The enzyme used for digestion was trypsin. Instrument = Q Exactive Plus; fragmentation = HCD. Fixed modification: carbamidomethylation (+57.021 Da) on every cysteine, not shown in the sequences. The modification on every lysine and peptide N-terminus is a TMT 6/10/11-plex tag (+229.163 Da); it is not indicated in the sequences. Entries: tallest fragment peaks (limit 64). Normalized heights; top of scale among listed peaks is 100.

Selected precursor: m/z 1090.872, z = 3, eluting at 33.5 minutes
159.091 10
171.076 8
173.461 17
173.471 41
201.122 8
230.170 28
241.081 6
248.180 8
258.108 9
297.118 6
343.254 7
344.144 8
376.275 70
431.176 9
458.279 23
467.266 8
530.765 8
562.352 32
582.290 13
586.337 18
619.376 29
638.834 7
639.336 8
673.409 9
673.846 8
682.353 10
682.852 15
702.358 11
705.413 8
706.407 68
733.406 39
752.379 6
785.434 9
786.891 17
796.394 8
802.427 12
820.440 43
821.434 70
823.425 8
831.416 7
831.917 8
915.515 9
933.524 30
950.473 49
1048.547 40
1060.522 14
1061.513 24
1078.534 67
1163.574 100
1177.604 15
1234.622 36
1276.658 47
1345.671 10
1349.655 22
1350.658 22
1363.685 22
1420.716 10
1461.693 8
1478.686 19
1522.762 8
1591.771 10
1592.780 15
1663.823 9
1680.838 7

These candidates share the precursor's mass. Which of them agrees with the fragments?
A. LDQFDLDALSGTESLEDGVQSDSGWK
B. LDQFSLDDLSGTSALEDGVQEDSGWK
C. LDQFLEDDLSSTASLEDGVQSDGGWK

LDQFSLDDLSGTSALEDGVQEDSGWK, candidate B.

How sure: 99%
Interpreted peaks:
159.091  immonium W
201.122  int(SL)
230.170  cleaved tag
258.108  int(QE)
343.254  b1
344.144  int(LDD)
376.275  y1
431.176  int(SLDD)
458.279  b2
530.765  y7-H2O++
562.352  y2
586.337  b3
619.376  y3
705.413  a4
706.407  y4
733.406  b4
796.394  y12++
802.427  b5-H2O
820.440  b5
821.434  y5
831.917  y13++
915.515  b6-H2O
933.524  b6
950.473  y6
1048.547  b7
1060.522  y7-H2O
1061.513  y7-NH3
1078.534  y7
1163.574  b8
1177.604  y8
1234.622  y9
1276.658  b9
1345.671  b10-H2O
1349.655  y10
1350.658  y10 13C
1363.685  b10
1420.716  b11
1478.686  y11
1591.771  y12
1592.780  y12 13C